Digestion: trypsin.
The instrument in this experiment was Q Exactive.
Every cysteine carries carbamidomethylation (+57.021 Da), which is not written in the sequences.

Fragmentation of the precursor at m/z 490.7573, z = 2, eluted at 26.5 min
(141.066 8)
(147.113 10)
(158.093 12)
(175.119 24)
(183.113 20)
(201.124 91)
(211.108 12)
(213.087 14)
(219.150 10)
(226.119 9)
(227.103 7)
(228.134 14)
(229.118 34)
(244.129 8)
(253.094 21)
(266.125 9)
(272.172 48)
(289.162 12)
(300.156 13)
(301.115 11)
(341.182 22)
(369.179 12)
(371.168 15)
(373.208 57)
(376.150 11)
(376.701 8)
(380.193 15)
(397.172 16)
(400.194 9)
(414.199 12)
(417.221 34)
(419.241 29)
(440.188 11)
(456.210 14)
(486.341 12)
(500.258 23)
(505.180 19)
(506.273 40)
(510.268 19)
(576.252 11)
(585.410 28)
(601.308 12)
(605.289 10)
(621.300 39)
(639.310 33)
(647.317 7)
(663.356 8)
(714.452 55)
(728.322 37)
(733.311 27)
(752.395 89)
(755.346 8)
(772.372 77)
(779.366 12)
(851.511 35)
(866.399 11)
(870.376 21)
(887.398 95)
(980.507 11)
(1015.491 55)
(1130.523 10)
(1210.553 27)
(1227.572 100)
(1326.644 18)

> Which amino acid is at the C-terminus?
The residue is lysine (K).

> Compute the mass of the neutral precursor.
The m/z less the proton mass (1.00728), all multiplied by 2, is 979.500 Da.

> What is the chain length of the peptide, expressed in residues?
Length: 8 residues.

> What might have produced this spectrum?
DLLEHPEK [0.99]

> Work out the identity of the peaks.
y1 (147.113), a2 (201.124), b2-18 (211.108), b2 (229.118), y3 (373.208), y6^2 (376.701), internal LEH (380.193), y4 (510.268), y5-18 (621.300), y5 (639.310), y6 (752.395), prec (980.507)

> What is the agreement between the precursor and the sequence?
Referenced to the computed m/z of 490.7560, the error is +2.6 ppm.

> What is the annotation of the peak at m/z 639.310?
Identity of m/z 639.310: y5 - the last 5 residues (EHPEK), charge 1+.